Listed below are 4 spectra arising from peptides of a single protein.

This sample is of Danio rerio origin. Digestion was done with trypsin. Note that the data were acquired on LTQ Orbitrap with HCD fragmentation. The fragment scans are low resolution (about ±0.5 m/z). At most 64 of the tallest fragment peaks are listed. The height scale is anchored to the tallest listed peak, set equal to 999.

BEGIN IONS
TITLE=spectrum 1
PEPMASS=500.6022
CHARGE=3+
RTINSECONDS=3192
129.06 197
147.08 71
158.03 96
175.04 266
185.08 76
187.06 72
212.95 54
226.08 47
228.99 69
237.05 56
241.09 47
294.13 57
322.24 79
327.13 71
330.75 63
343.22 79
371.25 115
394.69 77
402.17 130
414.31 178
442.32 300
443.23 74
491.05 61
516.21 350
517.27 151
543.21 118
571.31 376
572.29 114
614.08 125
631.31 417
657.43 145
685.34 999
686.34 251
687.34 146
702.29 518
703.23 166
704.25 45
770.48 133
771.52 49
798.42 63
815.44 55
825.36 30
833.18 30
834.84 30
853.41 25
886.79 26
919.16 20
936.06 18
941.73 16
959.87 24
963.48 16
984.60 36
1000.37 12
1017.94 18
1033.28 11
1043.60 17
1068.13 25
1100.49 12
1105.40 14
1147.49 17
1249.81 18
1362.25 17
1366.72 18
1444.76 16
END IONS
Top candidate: RTLAENIADNGGIR (confident)
Annotation:
129.06: a1
158.03: y1-17
175.04: y1
241.09: b2-17
327.13: y3-18
371.25: b3
402.17: y4
414.31: a4
442.32: b4
443.23: b4 M+1
516.21: y5
517.27: y5 M+1
543.21: a5
571.31: b5
572.29: b5 M+1
631.31: y6
657.43: a6
685.34: b6
686.34: b6 M+1
702.29: y7
703.23: y7 M+1
798.42: b7
815.44: y8
984.60: b9

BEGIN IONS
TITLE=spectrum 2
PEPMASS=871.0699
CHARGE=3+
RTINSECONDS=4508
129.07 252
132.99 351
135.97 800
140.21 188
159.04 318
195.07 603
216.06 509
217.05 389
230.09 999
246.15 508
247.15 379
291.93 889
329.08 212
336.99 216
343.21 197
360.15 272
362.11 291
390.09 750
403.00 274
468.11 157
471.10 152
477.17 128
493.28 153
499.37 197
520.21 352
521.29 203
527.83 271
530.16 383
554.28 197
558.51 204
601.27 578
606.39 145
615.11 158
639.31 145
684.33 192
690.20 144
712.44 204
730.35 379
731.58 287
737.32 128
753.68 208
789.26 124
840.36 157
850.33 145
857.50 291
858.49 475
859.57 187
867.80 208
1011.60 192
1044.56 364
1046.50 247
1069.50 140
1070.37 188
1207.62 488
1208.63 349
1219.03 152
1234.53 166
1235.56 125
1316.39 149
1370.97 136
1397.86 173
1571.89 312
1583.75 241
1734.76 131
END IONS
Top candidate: TQC[Carbamidomethyl]MIDQYNSYYWKEAGLNVK (confident)
Annotation:
129.07: y1-18
135.97: immonium Y
159.04: immonium W
230.09: b2
246.15: y2
343.21: y3-17
360.15: y3
362.11: a3
390.09: b3
530.16: y5
601.27: y6
712.44: y7-18
730.35: y7
858.49: y8
859.57: y8 M+1
867.80: y14^2+
1044.56: y9
1046.50: y17^2+
1070.37: b17^2+
1207.62: y10
1208.63: y10 M+1
1571.89: y13
1734.76: y14

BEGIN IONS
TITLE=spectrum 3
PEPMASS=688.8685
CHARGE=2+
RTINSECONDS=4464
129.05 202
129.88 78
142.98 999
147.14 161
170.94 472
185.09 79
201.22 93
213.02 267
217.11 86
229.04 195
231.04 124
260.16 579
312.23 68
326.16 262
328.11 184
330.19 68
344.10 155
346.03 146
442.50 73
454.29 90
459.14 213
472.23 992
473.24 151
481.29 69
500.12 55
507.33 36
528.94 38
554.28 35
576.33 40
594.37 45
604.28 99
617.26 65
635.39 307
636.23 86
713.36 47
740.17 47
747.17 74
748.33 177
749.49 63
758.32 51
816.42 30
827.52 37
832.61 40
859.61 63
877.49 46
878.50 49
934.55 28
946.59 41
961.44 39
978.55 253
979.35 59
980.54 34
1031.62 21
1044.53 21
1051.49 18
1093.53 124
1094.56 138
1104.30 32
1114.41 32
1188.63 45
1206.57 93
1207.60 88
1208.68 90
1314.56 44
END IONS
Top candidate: AVIDTELYPDLK (confident)
Annotation:
129.05: y1-18
142.98: a2
147.14: y1
170.94: b2
260.16: y2
454.29: y4-18
472.23: y4
473.24: y4 M+1
500.12: b5
604.28: y10^2+
617.26: y5-18
635.39: y5
636.23: y5 M+1
748.33: y6
749.49: y6 M+1
961.44: y8-17
978.55: y8
1093.53: y9
1188.63: y10-18
1206.57: y10
1207.60: y10 M+1

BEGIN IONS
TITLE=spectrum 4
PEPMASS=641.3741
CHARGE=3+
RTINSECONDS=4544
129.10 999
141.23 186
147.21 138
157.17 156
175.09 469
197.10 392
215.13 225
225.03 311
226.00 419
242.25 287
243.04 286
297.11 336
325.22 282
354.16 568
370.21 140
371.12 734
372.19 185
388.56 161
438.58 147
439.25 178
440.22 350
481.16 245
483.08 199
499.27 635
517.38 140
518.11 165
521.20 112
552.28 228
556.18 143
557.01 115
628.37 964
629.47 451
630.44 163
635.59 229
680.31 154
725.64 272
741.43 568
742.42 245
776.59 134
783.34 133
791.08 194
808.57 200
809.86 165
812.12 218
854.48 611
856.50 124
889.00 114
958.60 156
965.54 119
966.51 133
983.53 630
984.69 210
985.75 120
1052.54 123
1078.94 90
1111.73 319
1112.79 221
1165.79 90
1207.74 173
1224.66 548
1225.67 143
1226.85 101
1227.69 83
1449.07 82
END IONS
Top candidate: QNVDLKLKELLEQPVR (confident)
Annotation:
157.17: y1-18
175.09: y1
215.13: a2
225.03: b2-18
325.22: b3-17
354.16: y3-17
371.12: y3
372.19: y3 M+1
439.25: b4-18
499.27: y4
518.11: b13^3+
552.28: b5-18
556.18: y9^2+
628.37: y5
629.47: y5 M+1
635.59: p-18^3+
680.31: b6-18
741.43: y6
742.42: y6 M+1
776.59: b13^2+
791.08: y13^2+
854.48: y7
965.54: y8-18
966.51: y8-17
983.53: y8
984.69: y8 M+1
1111.73: y9
1112.79: y9 M+1
1224.66: y10
1225.67: y10 M+1

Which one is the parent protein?
Phosphate-regulating neutral endopeptidase PHEX isoform X1 (phex, A0AC58IPQ3).

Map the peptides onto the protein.
QNVDLKLKELLEQPVR (107-122), AVIDTELYPDLK (317-328), TQCMIDQYNSYYWKEAGLNVK (611-631), RTLAENIADNGGIR (634-647).

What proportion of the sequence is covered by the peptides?
Of 745 residues, they cover 63 (8%).